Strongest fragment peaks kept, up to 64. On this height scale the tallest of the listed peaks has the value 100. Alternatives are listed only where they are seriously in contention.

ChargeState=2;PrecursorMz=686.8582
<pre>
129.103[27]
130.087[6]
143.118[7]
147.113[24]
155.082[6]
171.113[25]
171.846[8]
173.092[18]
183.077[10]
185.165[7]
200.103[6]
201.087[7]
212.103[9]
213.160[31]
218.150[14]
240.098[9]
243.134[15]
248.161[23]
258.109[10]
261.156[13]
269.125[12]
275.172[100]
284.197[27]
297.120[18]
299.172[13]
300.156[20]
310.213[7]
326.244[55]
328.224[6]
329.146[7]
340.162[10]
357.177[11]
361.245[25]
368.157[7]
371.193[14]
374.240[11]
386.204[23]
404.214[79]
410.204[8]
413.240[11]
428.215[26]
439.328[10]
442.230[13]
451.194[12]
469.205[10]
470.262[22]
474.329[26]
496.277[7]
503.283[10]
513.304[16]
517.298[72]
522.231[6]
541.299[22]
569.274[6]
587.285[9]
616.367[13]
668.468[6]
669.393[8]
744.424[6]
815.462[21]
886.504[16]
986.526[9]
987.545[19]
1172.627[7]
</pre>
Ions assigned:
- 129.10: y1-18
- 147.11: y1
- 470.26: internal LELN
- 815.46: y7
- 987.55: y9
- 297.12: b4-18
- 173.09: a2
- 886.50: y8
- 371.19: internal QLE
- 261.16: y2
- 616.37: y5
- 442.23: internal AQLE
- 374.24: y3
- 357.18: internal ELN
- 469.21: b6-18
- 503.28: y4
- 183.08: b2-18
- 258.11: b3
- 240.10: b3-18
- 201.09: b2
- 1172.63: y12
- 368.16: b5-18
- 744.42: y6
- 130.09: y1-17
Possible peptides: {"EAGGATAAQLELNK": "secure"}
Error: +1.8 ppm
Explained intensity: 29%
Bond coverage: 11 of 13
Protein match: Myosin heavy chain, striated muscle-like isoform X1 (LOC116299520, A0A6P8IE54)
Position in protein: 1142-1155
Observed mass: 1371.702 Da
Termini: one end was not made by the enzyme
Residues the ladder does not order: E1-A2, G4-A5

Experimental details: Taxonomy: Actinia fragacea. The sample: extract: SDT buffer protein extract, trypsin digest. Protease for the digest: trypsin. Fragmentation: HCD; instrument: Q Exactive HF.